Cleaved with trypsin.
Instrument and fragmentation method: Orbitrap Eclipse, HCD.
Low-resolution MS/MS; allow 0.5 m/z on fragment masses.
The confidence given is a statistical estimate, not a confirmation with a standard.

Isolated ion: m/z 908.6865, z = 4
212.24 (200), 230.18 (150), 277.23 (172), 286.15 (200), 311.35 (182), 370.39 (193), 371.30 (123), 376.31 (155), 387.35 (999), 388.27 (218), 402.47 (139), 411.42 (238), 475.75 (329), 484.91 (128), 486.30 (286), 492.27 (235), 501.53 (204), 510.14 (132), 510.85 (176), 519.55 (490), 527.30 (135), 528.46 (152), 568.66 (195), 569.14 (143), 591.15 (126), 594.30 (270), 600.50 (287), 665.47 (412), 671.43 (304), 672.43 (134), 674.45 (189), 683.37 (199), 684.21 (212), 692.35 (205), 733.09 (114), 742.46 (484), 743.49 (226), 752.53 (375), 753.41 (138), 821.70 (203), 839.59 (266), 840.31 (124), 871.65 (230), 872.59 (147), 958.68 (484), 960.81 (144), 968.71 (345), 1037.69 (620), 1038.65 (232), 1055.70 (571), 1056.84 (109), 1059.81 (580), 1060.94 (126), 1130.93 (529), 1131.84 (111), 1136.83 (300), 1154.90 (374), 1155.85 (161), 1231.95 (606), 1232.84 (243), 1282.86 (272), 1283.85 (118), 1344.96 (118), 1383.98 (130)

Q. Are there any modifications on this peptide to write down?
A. Yes, it has a TMTpro tag on the N-terminus and oxidation on M15.

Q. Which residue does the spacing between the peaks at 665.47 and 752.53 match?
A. Between the peaks lies a gap of 87.06, matching serine (S), for which the residue mass is 87.03.

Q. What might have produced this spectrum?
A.
- [TMTpro]-SSDASSESVQTVSQM[Oxidation]EVQSLTATSEAANVPDR, probability 0.99

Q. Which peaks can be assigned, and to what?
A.
387.35	y3
486.30	y4
600.50	y5
671.43	y6
742.46	y7
871.65	y8
958.68	y9
1059.81	y10
1130.93	y11
1231.95	y12
1344.96	y13
594.30	b3
665.47	b4
752.53	b5
839.59	b6
1055.70	b8
1154.90	b9
1282.86	b10
1383.98	b11
370.39	y3-NH3
388.27	y3 isotope
672.43	y6 isotope
743.49	y7 isotope
753.41	b5 isotope
872.59	y8 isotope
1056.84	b8 isotope
1060.94	y10 isotope
1131.84	y11 isotope
1155.85	b9 isotope
1232.84	y12 isotope
1283.85	b10 isotope

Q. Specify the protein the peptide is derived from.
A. Oxidation resistance protein 1 (Oxr1, Q4KMM3), residues 362 to 393.

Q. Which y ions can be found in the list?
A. y3, y4, y5, y6, y7, y8, y9, y10, y11, y12 and y13.